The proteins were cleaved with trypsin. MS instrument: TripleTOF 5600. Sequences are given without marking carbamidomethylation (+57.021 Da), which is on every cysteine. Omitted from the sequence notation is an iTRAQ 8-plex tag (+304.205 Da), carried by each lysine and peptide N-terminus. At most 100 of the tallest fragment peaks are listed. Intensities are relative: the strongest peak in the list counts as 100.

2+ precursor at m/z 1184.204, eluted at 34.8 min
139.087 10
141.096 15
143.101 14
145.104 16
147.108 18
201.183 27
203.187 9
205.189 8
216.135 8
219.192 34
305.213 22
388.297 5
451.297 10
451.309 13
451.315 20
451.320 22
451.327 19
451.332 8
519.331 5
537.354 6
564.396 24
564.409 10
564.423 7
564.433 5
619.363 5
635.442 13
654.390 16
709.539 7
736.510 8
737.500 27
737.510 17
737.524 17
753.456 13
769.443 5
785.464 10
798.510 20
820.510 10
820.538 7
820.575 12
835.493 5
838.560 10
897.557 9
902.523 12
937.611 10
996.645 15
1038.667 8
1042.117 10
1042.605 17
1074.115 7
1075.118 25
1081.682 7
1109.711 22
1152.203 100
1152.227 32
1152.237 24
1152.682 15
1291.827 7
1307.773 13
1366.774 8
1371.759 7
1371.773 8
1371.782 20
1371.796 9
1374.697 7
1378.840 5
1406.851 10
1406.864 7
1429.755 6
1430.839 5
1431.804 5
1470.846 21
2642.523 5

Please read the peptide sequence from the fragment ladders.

Precursor record: m/z 1184.204 | charge 2+ | neutral mass 2366.393 Da.

The y series is read from the C-terminus and starts from water plus a proton (19.018):
y1 451.320: +432.302 = K(+304.21)
y2 564.396: +113.076 = L/I
y3 635.442: +71.046 = A
y4 798.510: +163.068 = Y
y6 996.645: +198.135 = maybe V + V
Subtracting the last y ion from MH+: 1370.76 = an unassigned stretch

We read the b series from the N-terminus, starting from a proton (1.007):
b1 737.510: +736.503 = K(+304.21) with the terminal +304.21
b2 838.560: +101.050 = T
b3 937.611: +99.051 = V
b4 1038.667: +101.056 = T
b5 1109.711: +71.044 = A
b7 1371.773: +262.062 = a gap that may be D + M(+15.99), or M + M (this step gives no order)
b8 1470.846: +99.073 = V

Joining the ladders at b 1470.846 and y 798.510: 99.05 = V

What the steps support is KTVTA{262.062}VVYALK; they leave the rest open. I and L are not distinguished.

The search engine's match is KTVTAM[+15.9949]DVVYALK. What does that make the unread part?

262.062: M[+15.9949]D, 262.062 by calculation
Calculated mass 2366.401 Da; observed 2366.393 Da.

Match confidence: 99%
Matched peaks: prec-CH4SO++ (1152.203) | y2+ (564.396) | y1+ (451.320) | tag ion (305.213) | b5+ (1109.711) | b8+ (1470.846) | y4+ (798.510) | b1+ (737.510) | y6+ (996.645) | y3+ (635.442) | b7-CH4SO+ (1307.773) | b11++ (902.523) | b3+ (937.611) | b9++ (785.464) | b2+ (838.560) | b8-CH4SO+ (1406.851) | y5+ (897.557) | b7+ (1371.773) | b4+ (1038.667) | b2-H2O+ (820.538)